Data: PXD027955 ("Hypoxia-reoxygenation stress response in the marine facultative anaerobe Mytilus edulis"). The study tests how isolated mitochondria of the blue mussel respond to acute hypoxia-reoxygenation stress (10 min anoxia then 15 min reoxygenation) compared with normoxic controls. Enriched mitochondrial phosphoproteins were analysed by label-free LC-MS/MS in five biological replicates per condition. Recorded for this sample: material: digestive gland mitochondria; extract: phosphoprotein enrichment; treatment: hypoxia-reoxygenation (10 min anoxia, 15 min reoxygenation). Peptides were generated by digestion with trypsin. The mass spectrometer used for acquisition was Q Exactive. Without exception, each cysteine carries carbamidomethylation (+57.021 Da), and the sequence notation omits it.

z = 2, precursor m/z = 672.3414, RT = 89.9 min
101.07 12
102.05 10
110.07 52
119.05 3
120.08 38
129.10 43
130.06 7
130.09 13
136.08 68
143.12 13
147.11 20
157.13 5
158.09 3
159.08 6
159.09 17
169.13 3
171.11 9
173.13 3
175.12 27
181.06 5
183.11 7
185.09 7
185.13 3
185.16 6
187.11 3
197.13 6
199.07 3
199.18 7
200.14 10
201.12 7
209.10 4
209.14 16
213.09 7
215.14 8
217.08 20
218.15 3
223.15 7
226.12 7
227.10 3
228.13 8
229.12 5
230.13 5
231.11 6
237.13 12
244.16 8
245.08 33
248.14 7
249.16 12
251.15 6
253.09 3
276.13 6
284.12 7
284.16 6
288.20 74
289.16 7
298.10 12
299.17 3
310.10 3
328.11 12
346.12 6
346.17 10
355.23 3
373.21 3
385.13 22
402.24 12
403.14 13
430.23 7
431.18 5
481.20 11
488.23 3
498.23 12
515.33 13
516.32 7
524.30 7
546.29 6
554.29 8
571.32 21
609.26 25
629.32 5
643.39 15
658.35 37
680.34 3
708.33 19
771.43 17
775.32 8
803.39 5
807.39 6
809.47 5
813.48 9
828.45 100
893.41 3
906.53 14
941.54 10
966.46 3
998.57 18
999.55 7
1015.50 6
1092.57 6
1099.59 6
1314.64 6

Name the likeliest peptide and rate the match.
DETGIGLSPADIR
Posterior probability: 0.99

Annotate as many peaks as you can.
{"828.45": "y(8)", "288.20": "y(2)", "658.35": "y(6)", "245.08": "b(2)", "175.12": "y(1)", "385.13": "b(4)-H2O", "571.32": "y(5)", "217.08": "a(2)", "998.57": "y(10)", "771.43": "y(7)", "403.14": "b(4)", "328.11": "b(3)-H2O", "941.54": "y(9)", "102.05": "imm. E", "554.29": "y(5)-NH3", "228.13": "internal GIG", "284.12": "internal PAD", "346.12": "b(3)", "158.09": "y(1)-NH3"}